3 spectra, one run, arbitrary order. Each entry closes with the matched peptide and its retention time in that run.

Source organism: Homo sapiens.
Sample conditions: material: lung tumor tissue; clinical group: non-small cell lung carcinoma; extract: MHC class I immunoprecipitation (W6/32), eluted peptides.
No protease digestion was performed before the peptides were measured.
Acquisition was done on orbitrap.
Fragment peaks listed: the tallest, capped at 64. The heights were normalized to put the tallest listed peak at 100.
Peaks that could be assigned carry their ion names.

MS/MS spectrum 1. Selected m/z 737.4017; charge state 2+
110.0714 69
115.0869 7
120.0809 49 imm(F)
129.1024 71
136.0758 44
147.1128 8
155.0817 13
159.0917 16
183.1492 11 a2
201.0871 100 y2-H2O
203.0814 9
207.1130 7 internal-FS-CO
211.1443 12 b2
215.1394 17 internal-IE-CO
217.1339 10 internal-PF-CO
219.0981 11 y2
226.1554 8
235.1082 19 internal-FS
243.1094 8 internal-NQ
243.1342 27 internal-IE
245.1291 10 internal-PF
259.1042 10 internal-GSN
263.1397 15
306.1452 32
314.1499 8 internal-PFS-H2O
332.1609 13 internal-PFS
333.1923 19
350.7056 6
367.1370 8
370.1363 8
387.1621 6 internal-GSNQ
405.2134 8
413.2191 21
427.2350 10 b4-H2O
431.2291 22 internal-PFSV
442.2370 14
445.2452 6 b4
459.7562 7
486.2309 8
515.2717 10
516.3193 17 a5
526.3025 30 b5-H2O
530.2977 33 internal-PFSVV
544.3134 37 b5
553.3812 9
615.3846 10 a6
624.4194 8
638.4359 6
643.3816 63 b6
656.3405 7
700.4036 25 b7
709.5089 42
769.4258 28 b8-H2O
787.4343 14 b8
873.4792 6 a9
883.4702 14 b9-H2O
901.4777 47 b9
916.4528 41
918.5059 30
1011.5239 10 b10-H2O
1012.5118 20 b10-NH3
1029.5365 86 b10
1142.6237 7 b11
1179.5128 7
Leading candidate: IPFSVVGSNQLIEA
Reliability: almost certain
Retention time: 70.4 min

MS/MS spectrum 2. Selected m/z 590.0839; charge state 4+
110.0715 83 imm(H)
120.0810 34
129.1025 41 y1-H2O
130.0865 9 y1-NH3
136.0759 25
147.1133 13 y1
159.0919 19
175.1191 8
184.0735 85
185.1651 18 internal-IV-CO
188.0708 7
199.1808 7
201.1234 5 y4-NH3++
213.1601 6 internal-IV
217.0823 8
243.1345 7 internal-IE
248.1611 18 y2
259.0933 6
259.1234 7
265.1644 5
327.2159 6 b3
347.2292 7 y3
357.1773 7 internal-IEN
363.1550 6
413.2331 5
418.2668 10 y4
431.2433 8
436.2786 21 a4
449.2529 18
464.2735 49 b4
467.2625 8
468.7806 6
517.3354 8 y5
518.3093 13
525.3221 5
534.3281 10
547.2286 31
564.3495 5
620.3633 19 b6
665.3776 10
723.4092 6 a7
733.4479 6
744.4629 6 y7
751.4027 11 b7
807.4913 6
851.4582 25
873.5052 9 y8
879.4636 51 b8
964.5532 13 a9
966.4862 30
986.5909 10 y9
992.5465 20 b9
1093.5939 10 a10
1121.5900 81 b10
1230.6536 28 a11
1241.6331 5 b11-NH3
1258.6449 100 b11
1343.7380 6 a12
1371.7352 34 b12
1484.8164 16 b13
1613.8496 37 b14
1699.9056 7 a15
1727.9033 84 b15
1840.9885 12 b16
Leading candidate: RIGHVGMQIEHIIENIVAVTK
Reliability: almost certain
Retention time: 87.5 min

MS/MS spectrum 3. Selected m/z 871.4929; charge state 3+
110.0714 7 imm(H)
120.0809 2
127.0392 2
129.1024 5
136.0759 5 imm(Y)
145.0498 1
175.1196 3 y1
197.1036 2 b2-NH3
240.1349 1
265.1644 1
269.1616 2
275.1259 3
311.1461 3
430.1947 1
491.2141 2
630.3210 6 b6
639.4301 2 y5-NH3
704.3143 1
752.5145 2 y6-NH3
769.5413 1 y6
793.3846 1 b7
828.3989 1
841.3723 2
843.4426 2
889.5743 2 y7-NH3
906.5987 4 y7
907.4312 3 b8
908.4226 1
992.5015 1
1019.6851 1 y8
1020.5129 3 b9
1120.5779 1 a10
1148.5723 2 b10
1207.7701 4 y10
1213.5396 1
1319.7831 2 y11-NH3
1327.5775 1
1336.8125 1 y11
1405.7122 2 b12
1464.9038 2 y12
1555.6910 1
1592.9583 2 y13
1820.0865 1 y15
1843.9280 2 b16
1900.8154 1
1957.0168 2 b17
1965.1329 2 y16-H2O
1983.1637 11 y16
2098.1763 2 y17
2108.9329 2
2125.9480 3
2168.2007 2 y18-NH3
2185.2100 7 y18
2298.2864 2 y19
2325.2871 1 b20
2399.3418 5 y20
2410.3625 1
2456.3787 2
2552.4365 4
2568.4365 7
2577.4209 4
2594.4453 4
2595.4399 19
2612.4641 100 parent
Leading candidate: GRTLSDYNIQKESTLHLVLRLR
Reliability: almost certain
Retention time: 57.6 min